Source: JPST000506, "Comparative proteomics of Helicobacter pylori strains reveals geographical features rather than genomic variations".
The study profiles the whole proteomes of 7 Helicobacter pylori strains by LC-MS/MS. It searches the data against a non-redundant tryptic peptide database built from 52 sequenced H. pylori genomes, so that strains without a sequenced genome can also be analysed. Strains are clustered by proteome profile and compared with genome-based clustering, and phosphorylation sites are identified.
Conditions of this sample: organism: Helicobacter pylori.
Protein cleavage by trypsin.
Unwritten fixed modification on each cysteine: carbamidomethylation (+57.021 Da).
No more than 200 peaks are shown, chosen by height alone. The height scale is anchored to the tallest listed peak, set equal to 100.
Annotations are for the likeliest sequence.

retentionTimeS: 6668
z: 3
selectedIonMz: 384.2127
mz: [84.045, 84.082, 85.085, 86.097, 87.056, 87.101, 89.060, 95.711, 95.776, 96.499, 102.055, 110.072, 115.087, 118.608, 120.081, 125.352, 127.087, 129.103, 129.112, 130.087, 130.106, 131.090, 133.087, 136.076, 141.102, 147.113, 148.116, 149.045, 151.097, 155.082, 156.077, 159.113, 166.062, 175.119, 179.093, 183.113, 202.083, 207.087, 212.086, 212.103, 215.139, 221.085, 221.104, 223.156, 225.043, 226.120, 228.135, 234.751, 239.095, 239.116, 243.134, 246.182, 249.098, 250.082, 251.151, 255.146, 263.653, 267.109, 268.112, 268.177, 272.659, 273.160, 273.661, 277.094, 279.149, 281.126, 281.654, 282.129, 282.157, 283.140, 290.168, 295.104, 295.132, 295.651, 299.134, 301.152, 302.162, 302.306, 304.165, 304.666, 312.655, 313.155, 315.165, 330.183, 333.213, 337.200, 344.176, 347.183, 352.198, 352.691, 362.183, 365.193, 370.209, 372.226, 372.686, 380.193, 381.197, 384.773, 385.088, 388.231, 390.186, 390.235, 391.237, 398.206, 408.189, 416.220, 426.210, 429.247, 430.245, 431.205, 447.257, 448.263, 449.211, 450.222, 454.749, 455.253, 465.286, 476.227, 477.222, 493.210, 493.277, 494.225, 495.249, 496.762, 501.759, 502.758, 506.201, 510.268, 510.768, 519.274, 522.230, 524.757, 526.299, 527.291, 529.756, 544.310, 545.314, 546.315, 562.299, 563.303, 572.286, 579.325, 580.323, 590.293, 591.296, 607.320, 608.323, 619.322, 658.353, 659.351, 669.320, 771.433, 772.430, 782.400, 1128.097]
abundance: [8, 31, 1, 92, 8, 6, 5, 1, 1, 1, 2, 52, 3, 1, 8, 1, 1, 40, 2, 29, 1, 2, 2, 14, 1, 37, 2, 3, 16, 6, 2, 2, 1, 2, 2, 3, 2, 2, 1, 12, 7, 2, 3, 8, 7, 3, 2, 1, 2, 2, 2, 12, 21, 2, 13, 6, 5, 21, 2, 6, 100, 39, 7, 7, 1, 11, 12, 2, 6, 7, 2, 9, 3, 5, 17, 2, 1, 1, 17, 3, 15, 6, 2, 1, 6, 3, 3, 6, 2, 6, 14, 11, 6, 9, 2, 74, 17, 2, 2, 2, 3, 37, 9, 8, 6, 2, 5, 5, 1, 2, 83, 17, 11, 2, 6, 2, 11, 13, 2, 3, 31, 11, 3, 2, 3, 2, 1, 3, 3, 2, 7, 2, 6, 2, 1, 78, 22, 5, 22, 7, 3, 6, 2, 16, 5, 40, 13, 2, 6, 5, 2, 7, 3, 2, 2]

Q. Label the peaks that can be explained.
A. 84.045 (imm(E-18)); 84.082 (imm(K-17)); 85.085 (imm(K-17) 13C); 86.097 (imm(L/I)); 87.056 (imm(N)); 87.101 (imm(L/I) 13C); 102.055 (imm(E)); 110.072 (imm(H)); 127.087 (internal-PG-28); 129.103 (y1-18); 130.087 (y1-17); 130.106 (y1-18 13C); 131.090 (y1-17 13C); 147.113 (y1); 148.116 (y1 13C); 155.082 (internal-PG); 202.083 (internal-GGS); 212.103 (internal-NP); 215.139 (a2); 223.156 (internal-HL-28); 228.135 (internal-LN); 239.116 (internal-EH-28); 243.134 (b2); 246.182 (y2); 249.098 (internal-EH-18); 251.151 (internal-HL); 263.653 (y6-18^2); 267.109 (internal-EH); 268.112 (internal-EH 13C); 272.659 (y6^2); 273.160 (y6^2 13C); 273.661 (y6^2 13C2); 295.651 (b5-17^2); 299.134 (internal-PGGS); 301.152 (internal-GGSV); 304.165 (b5^2); 304.666 (b5^2 13C); 333.213 (y3); 344.176 (b6-17^2); 352.198 (a3); 352.691 (b6^2); 362.183 (b3-18); 365.193 (internal-HLN); 372.226 (y4-18); 372.686 (b7-17^2); 380.193 (b3); 381.197 (b3 13C); 390.235 (y4); 391.237 (y4 13C); 398.206 (internal-PGGSV); 429.247 (y5-18); 447.257 (y5); 448.263 (y5 13C); 454.749 (y9^2); 455.253 (y9^2 13C); 493.277 (b4); 510.268 (y10-18^2); 510.768 (y10-18^2 13C); 519.274 (y10^2); 526.299 (y6-18); 544.310 (y6); 545.314 (y6 13C); 546.315 (y6 13C2); 579.325 (a5); 590.293 (b5-17); 591.296 (b5-17 13C); 607.320 (b5); 608.323 (b5 13C); 658.353 (y7); 659.351 (y7 13C); 771.433 (y8); 772.430 (y8 13C)

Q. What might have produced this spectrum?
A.
1) LEHLNPGGSVK | 0.99

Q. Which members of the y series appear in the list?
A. y1, y2, y3, y4, y5, y6, y7, y8, y9 and y10.

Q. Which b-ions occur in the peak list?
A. b2, b3, b4, b5 and b6.

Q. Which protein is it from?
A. Cysteine synthase (cysM, P56067, Helicobacter pylori), residues 36 to 46.

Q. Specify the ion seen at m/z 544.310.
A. m/z 544.310 is identified as y6, representing the last 6 residues (PGGSVK), charge 1+.